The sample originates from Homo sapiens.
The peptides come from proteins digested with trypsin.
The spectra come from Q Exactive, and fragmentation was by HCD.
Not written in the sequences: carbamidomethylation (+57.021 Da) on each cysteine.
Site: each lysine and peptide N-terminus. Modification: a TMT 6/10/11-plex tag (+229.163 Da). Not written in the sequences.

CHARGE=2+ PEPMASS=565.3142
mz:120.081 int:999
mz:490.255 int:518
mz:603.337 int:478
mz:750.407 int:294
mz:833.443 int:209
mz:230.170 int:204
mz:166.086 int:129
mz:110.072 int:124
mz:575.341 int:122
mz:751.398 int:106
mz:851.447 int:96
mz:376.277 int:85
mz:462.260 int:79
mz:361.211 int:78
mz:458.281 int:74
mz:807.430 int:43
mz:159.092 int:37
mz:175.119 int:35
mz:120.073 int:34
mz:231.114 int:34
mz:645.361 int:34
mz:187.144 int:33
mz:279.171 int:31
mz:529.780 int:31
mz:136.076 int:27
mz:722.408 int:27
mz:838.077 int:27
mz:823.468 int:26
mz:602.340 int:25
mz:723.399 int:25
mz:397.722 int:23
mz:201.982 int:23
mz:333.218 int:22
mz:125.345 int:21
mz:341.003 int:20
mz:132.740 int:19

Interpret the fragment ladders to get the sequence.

Converting the precursor at m/z 565.3142 (2+) to neutral mass gives 1128.614 Da.

Series: b; read from: N-terminus; start: a proton (1.007):
b1 361.211: +360.204 = M with the terminal +229.16
b2 490.255: +129.044 = E
b3 603.337: +113.082 = L/I
b4 750.407: +147.070 = F
b5 851.447: +101.040 = T
Final b -> MH+ less water: 260.16 = a gap, perhaps F + L/I

Sequence with mass gaps: MELFT[260.16 Da]. L stands for leucine or isoleucine, which have the same mass.

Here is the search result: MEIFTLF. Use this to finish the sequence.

260.16 = LF (calculated 260.152)
Peptide mass: 1128.609 Da (calculated).

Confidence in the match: 0.99
Ion assignments: 120.08 is imm F, 166.09 is y1, 230.17 is whole tag, 279.17 is y2, 333.22 is a1, 361.21 is b1, 462.26 is a2, 490.26 is b2, 575.34 is a3, 603.34 is b3, 722.41 is a4, 750.41 is b4, 751.40 is y6-H2O, 833.44 is b5-H2O, 851.45 is b5